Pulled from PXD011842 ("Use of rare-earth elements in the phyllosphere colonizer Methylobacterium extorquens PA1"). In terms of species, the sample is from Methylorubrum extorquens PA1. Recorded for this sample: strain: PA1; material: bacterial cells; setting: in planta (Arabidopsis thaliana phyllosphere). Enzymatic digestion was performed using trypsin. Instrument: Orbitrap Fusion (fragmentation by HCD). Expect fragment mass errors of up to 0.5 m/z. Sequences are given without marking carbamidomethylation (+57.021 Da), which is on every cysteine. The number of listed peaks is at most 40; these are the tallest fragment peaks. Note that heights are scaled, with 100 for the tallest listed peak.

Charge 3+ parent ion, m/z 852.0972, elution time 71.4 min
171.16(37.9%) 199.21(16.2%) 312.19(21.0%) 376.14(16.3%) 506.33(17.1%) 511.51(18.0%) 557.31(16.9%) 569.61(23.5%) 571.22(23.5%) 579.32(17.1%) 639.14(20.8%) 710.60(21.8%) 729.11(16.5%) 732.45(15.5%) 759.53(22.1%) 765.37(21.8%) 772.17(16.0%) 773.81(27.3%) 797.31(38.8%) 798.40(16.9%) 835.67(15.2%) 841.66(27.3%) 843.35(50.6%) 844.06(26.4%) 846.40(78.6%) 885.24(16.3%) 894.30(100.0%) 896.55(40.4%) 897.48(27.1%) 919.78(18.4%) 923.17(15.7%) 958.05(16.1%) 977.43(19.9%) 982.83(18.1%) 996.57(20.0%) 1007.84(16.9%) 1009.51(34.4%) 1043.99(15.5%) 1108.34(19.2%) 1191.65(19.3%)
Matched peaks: 797.31 = y7 | 896.55 = y8 | 1009.51 = y9 | 171.16 = b3^2 | 732.45 = b6 | 773.81 = b13^2 | 923.17 = b16^2 | 506.33 = y4-18 | 798.40 = y7 isotope | 897.48 = y8 isotope
Best hit: AIRDLYNKDLDEVLVSGEDAYR
Reliability: 0.90
Alternatives: none
Calculated mass: 2553.2711 Da
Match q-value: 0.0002
Protein match: Ribonuclease E (rne, A0AAX3WBP7)
Species: Methylorubrum extorquens
Residues whose order the peaks leave open: A1-R3, D4-Y6, N7-V13, G17-R22